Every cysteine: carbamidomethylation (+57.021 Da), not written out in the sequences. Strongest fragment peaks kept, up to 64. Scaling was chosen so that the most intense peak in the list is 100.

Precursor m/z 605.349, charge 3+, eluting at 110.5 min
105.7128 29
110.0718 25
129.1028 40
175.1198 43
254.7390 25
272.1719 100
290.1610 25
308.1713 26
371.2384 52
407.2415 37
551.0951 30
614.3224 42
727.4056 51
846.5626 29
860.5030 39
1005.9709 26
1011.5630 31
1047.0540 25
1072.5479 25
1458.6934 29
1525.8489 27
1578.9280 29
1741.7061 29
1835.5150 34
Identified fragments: 175.1198 y1, 272.1719 y2, 371.2384 y3, 614.3224 y5, 727.4056 y6, 1011.5630 y9, 308.1713 b3, 407.2415 b4, 860.5030 b9, 290.1610 b3-H2O, 1525.8489 b15-NH3, 110.0718 imm. H
Putative IDs:
1. HLGVPLSVGVQLQDVPR | very strong, 99%
Bond coverage: 9 of 16
Order not fixed by the main ion series: H1-G3, P5-V8, V10-Q11, Q13-D14

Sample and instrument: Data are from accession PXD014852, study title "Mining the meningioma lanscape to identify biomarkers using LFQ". Sample: Homo sapiens. Recorded for this sample: material: brain tumor tissue; clinical group: meningioma. Digest: trypsin. Run on Q Exactive, fragmented with HCD.